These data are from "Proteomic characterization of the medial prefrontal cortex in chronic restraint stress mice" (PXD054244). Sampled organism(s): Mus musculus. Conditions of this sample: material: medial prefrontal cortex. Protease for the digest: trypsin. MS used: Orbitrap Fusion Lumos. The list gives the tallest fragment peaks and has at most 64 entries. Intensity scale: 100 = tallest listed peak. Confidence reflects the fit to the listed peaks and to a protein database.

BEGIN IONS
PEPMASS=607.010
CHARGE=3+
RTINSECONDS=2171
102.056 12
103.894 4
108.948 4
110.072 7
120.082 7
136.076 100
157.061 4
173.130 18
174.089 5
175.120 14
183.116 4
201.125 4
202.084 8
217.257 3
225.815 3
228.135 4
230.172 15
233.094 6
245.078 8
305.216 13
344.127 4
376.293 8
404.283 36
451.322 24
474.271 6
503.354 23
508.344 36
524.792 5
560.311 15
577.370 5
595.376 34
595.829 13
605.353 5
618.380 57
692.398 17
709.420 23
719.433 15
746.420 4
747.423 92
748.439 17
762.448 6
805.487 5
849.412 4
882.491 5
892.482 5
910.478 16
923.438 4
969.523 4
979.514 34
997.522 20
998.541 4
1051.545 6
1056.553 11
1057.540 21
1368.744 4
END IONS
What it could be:
* (+304.21)-VVDEYSLNSGK(+304.21), 0.99
Chemical formula: C68[13C]14H133N15[15N]4O26
Protein: Hexokinase-1 (Hk1, P17710)
Observed mass: 1818.008 Da
Residues whose order the peaks leave open: Y5-S6
Assigned peaks:
451.322 → y1
508.344 → y2
595.376 → y3
709.420 → y4
404.283 → b1
503.354 → b2
618.380 → b3
747.423 → b4
997.522 → b6
577.370 → y3-H2O
692.398 → y4-NH3
892.482 → b5-H2O
979.514 → b6-H2O
376.293 → a1
719.433 → a4
969.523 → a6
173.130 → int(SL-CO)
174.089 → int(NS-CO)
183.116 → int(SL-H2O)
201.125 → int(SL)
202.084 → int(NS)
228.135 → int(LN)
245.078 → int(DE)
102.056 → imm(E)
136.076 → imm(Y)
305.216 → whole tag